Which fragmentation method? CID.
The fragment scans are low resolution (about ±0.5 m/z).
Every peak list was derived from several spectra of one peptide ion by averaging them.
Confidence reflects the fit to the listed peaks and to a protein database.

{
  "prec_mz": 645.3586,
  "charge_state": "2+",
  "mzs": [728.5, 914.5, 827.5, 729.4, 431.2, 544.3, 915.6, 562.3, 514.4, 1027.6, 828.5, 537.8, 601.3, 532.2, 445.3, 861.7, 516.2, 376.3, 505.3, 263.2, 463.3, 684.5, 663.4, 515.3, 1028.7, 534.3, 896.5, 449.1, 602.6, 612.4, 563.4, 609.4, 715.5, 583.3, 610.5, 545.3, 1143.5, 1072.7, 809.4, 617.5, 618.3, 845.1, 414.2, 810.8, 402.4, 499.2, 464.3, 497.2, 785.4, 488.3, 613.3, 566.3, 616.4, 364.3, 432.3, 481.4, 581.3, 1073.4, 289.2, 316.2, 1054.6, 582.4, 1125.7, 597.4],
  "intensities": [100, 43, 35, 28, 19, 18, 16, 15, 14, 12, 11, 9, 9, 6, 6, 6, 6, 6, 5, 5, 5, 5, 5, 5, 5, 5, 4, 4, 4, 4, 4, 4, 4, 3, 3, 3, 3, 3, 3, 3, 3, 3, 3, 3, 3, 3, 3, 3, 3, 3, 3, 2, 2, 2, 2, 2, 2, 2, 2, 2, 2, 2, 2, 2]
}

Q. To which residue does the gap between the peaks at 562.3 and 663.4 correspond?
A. The residue matching the gap of 101.1 is threonine (T), residue mass 101.0.

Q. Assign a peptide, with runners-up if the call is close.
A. FDISVTPQLAAK (secure)

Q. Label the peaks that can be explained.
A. b2 (263.2); y3 (289.2); b3 (376.3); y4 (402.4); b4-H2O (445.3); b4 (463.3); y10(2+) (514.4); a5 (534.3); b5-H2O (544.3); b5-H2O M+1 (545.3); b5 (562.3); b5 M+1 (563.4); y6-H2O (609.4); b6 (663.4); y7 (728.5); y7 M+1 (729.4); y8 (827.5); y8 M+1 (828.5); y9-H2O (896.5); y9 (914.5); y9 M+1 (915.6); y10 (1027.6); y10 M+1 (1028.7); b10-H2O (1054.6); b10 (1072.7)